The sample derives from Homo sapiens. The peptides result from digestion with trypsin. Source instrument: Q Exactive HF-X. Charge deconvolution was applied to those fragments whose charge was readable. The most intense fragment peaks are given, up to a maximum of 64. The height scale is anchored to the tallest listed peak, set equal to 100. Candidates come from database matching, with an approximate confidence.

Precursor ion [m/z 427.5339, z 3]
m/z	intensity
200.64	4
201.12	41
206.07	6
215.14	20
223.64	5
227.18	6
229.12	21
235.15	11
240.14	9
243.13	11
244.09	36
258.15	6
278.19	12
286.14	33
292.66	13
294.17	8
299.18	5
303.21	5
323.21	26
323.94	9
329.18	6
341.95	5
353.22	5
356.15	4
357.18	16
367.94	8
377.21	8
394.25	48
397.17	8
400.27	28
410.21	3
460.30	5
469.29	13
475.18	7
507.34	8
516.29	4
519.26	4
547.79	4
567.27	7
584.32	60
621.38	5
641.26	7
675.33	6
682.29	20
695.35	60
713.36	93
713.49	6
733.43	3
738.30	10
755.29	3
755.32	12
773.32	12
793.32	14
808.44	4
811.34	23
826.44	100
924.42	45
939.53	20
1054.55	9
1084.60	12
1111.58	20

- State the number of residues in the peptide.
  Its length is 11 residues.

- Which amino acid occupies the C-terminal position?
  R = arginine.

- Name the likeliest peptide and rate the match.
  AGDLLEDS(ph)PKR
Estimated probability: 99%

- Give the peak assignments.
  y3++ 200.64 | DL-CO internal 201.12 | LE-CO internal 215.14 | LL internal 227.18 | DL internal 229.12 | y4-H3PO4++ 235.15 | LE internal 243.13 | b3 244.09 | GDL internal 286.14 | y5-H3PO4++ 292.66 | y2 303.21 | y6-H3PO4++ 357.18 | y6-H2O++ 397.17 | y3 400.27 | y4-H3PO4 469.29 | y8++ 519.26 | y4 567.27 | y5-H3PO4 584.32 | y5 682.29 | y6-H3PO4 713.36 | y6-H2O 793.32 | y6 811.34 | y7-H3PO4 826.44 | y7 924.42 | y8-H3PO4 939.53 | y9-H3PO4 1054.55 | y10-H3PO4 1111.58

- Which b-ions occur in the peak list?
  b3.